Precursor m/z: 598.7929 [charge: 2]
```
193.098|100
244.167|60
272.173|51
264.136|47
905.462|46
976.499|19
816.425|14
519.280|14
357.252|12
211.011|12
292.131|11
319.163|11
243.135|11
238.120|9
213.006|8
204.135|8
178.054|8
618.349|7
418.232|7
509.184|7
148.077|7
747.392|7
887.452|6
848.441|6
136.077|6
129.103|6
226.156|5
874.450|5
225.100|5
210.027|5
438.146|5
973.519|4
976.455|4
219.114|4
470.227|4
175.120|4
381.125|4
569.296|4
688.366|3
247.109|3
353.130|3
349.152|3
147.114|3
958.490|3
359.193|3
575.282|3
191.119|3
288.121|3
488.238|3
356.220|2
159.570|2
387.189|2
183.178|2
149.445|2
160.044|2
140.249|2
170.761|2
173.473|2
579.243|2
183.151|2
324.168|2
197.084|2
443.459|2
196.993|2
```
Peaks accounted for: 129.10 = y1-H2O; 136.08 = imm Y; 147.11 = y1; 193.10 = a1; 204.14 = y2; 264.14 = a2; 288.12 = internal GTE; 292.13 = b2; 319.16 = y3; 349.15 = b3; 387.19 = internal GTEV; 418.23 = y4; 519.28 = y5; 579.24 = b5; 618.35 = y6; 747.39 = y7; 848.44 = y8; 887.45 = y9-H2O; 905.46 = y9; 958.49 = y10-H2O; 976.50 = y10
Possible identities:
  (+57.02)-YAGTEVTVDGK	85%
Mods: carbamidomethylation on the N-terminus; Elemental formula: C51H81N13O20; Calculated mass: 1195.5721 Da; Explained intensity: 51%; Bonds covered: 10 of 10; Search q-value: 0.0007; From protein: Co-chaperonin GroES (groES, Q1PY42); Position in protein: 71-81; Precursor neutral mass: 1195.571 Da; Order taken from the database: none

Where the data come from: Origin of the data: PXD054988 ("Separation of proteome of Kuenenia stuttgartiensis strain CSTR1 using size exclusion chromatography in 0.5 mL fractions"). Species sampled: Candidatus Kuenenia stuttgartensis. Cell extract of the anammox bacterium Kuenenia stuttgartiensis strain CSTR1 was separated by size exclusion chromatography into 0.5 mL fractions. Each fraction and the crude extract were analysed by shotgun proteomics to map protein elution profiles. Recorded for this sample: run type: fraction series; strain: CSTR1; material: cell extract; extract: size exclusion fraction F4 (0.5 mL); fraction: F4. Protein digestion was performed with trypsin. The spectra come from Orbitrap Fusion, and fragmentation was by HCD.